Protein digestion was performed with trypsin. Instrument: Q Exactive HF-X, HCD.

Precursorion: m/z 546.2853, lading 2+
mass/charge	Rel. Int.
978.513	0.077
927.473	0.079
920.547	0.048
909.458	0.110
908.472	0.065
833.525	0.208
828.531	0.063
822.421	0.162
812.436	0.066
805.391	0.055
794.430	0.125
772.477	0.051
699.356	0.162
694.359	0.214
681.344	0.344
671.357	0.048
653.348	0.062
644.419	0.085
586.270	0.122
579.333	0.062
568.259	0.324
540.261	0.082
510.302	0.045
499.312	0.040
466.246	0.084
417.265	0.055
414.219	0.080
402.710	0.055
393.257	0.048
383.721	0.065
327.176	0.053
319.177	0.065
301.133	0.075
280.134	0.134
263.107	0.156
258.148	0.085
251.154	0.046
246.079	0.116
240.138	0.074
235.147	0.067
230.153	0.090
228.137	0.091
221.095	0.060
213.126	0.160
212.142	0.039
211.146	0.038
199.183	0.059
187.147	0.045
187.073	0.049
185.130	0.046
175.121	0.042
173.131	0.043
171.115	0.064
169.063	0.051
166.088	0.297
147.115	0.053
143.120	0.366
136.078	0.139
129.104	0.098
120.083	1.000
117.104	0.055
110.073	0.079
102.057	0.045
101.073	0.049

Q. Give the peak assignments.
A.
166.088: y1 +F
280.134: y2 +N
187.073: b2 +EG
586.270: b5 +VYH
699.356: b6 +I
812.436: b7 +I
263.107: y2-NH3
169.063: b2-H2O
568.259: b5-H2O
681.344: b6-H2O
794.430: b7-H2O
908.472: b8-H2O
909.458: b8-NH3
102.057: a1
258.148: a3
671.357: a6
228.137: internal IN
251.154: internal HI
301.133: internal YH
414.219: internal YHI
110.073: H immonium
120.083: F immonium
136.078: Y immonium

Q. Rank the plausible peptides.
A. EGVYHIINF (confident)

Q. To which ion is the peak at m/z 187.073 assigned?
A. Identity of m/z 187.073: b2 - the first 2 residues (EG), charge 1+.

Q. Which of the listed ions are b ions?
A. b2, b5, b6 and b7.

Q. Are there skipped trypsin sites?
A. No, none.

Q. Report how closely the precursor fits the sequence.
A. By calculation the m/z is 546.2796, which means an error of +10.3 ppm.